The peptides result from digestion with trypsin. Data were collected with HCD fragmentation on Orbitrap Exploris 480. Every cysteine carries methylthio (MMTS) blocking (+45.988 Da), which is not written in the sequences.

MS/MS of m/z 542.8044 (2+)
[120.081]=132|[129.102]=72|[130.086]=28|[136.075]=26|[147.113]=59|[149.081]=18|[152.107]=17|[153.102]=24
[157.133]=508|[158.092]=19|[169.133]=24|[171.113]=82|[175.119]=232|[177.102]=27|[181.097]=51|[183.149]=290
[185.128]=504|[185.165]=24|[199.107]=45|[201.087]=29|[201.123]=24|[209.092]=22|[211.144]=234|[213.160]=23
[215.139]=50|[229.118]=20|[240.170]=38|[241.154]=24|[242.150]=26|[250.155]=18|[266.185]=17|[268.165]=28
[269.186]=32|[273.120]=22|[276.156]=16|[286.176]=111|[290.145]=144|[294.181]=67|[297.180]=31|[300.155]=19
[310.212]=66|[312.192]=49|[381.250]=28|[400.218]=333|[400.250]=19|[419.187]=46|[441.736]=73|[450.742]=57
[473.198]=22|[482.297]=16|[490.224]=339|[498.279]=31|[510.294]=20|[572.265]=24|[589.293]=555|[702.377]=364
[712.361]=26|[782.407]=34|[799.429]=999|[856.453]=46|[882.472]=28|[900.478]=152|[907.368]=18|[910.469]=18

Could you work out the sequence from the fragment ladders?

A precursor at m/z 542.8044 with charge 2+ means a neutral mass of 1083.594 Da.

y series, C-terminal residue first, counted from water plus a proton (19.018):
y1 175.119: +156.101 = R
y2 290.145: +115.026 = D
y3 419.187: +129.042 = E
y4 490.224: +71.037 = A
y5 589.293: +99.069 = V
y6 702.377: +113.084 = L/I
y7 799.429: +97.052 = P
y8 900.478: +101.049 = T
Beyond the last y ion, up to the whole peptide (MH+): 184.12 = perhaps A + L/I (order unknown)

For the b series, read from the N-terminus and start from a proton (1.007):
b2 185.128: +184.121 = perhaps A + L/I (order unknown)
b3 286.176: +101.048 = T

Result: <gap 184.121>TPLVAEDR, incomplete where a mass is shown. L = Leu or Ile.

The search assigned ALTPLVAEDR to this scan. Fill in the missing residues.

184.121 Da is AL, whose residues add up to 184.121.
Its calculated mass is 1083.592 Da, and the precursor gives 1083.594.

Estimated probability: 0.99
Fragment ions: 175.119 is y1; 290.145 is y2; 419.187 is y3; 490.224 is y4; 589.293 is y5; 702.377 is y6; 799.429 is y7; 400.218 is y7^2+; 900.478 is y8; 450.742 is y8^2+; 185.128 is b2; 286.176 is b3; 158.092 is y1-NH3; 273.120 is y2-NH3; 473.198 is y4-NH3; 572.265 is y5-NH3; 782.407 is y7-NH3; 882.472 is y8-H2O; 441.736 is y8-H2O^2+; 498.279 is y9-H2O^2+; 268.165 is b3-H2O; 157.133 is a2; 171.113 is internal VA; 181.097 is internal TP-H2O; 183.149 is internal PL-CO; 185.165 is internal LV-CO; 199.107 is internal TP; 201.087 is internal AE; 211.144 is internal PL; 213.160 is internal LV; 215.139 is internal LT; 294.181 is internal LTP-H2O; 300.155 is internal VAE; 310.212 is internal PLV; 312.192 is internal LTP; 381.250 is internal PLVA; 510.294 is internal PLVAE